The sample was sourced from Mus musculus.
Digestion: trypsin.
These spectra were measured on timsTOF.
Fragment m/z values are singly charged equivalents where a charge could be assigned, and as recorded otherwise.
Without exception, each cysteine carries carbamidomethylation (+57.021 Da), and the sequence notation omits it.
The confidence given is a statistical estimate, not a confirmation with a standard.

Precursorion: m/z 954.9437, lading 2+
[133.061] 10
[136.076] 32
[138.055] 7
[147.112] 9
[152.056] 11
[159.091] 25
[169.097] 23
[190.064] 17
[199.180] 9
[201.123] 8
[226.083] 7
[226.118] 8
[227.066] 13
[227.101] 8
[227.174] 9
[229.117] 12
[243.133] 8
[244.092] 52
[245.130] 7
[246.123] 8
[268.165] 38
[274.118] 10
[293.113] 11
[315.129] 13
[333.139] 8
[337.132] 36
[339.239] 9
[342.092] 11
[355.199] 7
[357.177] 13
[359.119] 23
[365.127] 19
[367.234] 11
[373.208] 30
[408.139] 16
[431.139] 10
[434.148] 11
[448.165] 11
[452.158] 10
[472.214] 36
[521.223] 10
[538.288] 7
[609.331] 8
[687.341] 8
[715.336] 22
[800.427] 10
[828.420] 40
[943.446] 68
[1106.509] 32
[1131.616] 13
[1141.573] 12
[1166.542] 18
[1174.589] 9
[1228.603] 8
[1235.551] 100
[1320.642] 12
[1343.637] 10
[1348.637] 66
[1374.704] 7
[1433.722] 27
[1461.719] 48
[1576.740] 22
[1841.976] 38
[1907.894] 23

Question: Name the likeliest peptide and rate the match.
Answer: {"RAEDGSVIDYELIDQDA": "99%"}

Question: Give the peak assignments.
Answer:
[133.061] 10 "unassigned"
[136.076] 32 "immonium Y"
[138.055] 7 "unassigned"
[147.112] 9 "unassigned"
[152.056] 11 "unassigned"
[159.091] 25 "unassigned"
[169.097] 23 "unassigned"
[190.064] 17 "unassigned"
[199.180] 9 "internal LI-CO"
[201.123] 8 "internal ID-CO"
[226.083] 7 "unassigned"
[226.118] 8 "unassigned"
[227.066] 13 "unassigned"
[227.101] 8 "unassigned"
[227.174] 9 "internal LI"
[229.117] 12 "internal ID"
[243.133] 8 "internal EL"
[244.092] 52 "internal DQ"
[245.130] 7 "unassigned"
[246.123] 8 "unassigned"
[268.165] 38 "unassigned"
[274.118] 10 "unassigned"
[293.113] 11 "internal YE"
[315.129] 13 "y(3)-H2O"
[333.139] 8 "y(3)"
[337.132] 36 "unassigned"
[339.239] 9 "unassigned"
[342.092] 11 "unassigned"
[355.199] 7 "unassigned"
[357.177] 13 "internal IDQ"
[359.119] 23 "internal DQD"
[365.127] 19 "unassigned"
[367.234] 11 "unassigned"
[373.208] 30 "unassigned"
[408.139] 16 "internal DYE"
[431.139] 10 "y(4)-NH3"
[434.148] 11 "unassigned"
[448.165] 11 "y(4)"
[452.158] 10 "unassigned"
[472.214] 36 "b(4)"
[521.223] 10 "internal IDYE"
[538.288] 7 "unassigned"
[609.331] 8 "unassigned"
[687.341] 8 "a(7)"
[715.336] 22 "b(7)"
[800.427] 10 "a(8)"
[828.420] 40 "b(8)"
[943.446] 68 "b(9)"
[1106.509] 32 "b(10)"
[1131.616] 13 "unassigned"
[1141.573] 12 "unassigned"
[1166.542] 18 "unassigned"
[1174.589] 9 "unassigned"
[1228.603] 8 "unassigned"
[1235.551] 100 "b(11)"
[1320.642] 12 "a(12)"
[1343.637] 10 "unassigned"
[1348.637] 66 "b(12)"
[1374.704] 7 "unassigned"
[1433.722] 27 "a(13)"
[1461.719] 48 "b(13)"
[1576.740] 22 "b(14)"
[1841.976] 38 "unassigned"
[1907.894] 23 "unassigned"

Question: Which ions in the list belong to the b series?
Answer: b4, b7, b8, b9, b10, b11, b12, b13 and b14.

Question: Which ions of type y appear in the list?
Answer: y3 and y4.